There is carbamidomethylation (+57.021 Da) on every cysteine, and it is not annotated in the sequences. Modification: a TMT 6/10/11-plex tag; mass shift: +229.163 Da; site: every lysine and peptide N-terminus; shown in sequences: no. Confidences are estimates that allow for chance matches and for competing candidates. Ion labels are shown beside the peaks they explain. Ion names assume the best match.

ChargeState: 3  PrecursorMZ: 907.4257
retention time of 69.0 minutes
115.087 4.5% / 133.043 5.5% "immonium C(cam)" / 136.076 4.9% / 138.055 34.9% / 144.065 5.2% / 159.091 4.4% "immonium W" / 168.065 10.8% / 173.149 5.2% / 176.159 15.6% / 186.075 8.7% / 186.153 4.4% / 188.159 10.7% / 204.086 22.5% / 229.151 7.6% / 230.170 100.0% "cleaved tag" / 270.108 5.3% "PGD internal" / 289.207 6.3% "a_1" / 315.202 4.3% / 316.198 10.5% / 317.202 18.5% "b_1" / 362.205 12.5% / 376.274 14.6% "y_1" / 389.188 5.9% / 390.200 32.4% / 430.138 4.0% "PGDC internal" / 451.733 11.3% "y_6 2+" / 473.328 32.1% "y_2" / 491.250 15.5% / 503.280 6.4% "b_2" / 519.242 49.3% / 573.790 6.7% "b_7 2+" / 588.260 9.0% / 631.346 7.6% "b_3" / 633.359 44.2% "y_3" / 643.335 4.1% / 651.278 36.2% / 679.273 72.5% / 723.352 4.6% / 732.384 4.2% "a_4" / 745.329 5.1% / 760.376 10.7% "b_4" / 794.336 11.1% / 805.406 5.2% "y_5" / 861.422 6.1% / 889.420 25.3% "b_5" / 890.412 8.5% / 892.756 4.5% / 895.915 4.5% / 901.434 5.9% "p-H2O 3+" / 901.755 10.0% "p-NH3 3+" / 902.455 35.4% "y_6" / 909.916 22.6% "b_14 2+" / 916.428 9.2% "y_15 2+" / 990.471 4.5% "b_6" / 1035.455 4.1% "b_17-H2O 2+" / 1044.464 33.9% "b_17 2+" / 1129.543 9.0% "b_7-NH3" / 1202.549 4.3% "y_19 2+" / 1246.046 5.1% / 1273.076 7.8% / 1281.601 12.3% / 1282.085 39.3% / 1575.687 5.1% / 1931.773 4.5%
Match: SWQEETRPGCGATEPGDCPK
Assignment confidence: very likely, 90%
Mods: only the fixed ones
Calculated monoisotopic mass: 2719.2736 Da
Share of listed intensity explained: 47%
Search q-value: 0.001
Protein's organism: Equus caballus
Order taken from the database: P8-E14, G16-D17

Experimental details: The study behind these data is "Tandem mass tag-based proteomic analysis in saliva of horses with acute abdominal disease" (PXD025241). Material from Equus caballus was analysed. Conditions of this sample: material: saliva; mixed conditions: acute abdominal disease and healthy horses with pooled internal standard. The protease used was trypsin. Spectrometer: Q Exactive Plus.